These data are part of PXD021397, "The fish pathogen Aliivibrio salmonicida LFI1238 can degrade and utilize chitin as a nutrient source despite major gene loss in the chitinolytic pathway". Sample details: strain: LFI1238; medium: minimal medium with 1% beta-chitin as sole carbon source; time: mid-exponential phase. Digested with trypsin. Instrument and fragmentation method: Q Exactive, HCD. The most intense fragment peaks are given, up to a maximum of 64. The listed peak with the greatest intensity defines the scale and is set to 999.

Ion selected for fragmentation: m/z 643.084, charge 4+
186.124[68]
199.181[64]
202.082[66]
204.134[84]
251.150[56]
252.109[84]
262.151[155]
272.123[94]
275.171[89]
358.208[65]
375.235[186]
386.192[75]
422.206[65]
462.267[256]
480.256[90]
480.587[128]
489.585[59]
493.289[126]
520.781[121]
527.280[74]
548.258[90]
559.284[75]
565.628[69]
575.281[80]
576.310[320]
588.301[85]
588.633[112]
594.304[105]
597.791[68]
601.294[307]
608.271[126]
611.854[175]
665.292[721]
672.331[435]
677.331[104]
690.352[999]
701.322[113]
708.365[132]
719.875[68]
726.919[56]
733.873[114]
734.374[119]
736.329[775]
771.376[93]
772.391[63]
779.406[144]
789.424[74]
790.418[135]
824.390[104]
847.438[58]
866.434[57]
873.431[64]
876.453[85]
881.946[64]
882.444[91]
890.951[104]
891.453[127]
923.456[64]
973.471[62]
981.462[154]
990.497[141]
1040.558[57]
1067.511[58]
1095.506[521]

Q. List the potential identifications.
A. KINHYDTSKEHILNSVNNSLSR (secure)

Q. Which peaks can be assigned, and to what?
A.
mz,ion
202.082,int(NS)
251.150,int(HI)
252.109,int(NH)
262.151,y_2
358.208,y_3-NH3
375.235,y_3
386.192,b_6 2+
462.267,y_4
489.585,b_12 3+
493.289,b_4
527.280,b_13 3+
559.284,y_5-NH3
576.310,y_5
594.304,b_15 3+
677.331,b_11 2+
690.352,y_6
733.873,b_12 2+
734.374,b_12 2+ iso1
771.376,b_6
772.391,y_7-NH3
789.424,y_7
790.418,b_13 2+
847.438,b_14 2+
876.453,y_8
881.946,b_15-H2O 2+
882.444,b_15-NH3 2+
890.951,b_15 2+
891.453,y_16-NH3 2+
973.471,y_9-NH3
990.497,y_9
Likely also present: GDVVSHIASDNVAGGEM(+15.99)AGK, 3+, precursor 643.97. Ions: y_2 204.134, b_3 272.123, y_3 275.171, y_4 422.206, y_6 608.271, y_7 665.292, b_7 708.365, y_8 736.329, b_8 779.406, b_9 866.434, b_10 981.462, b_11 1095.506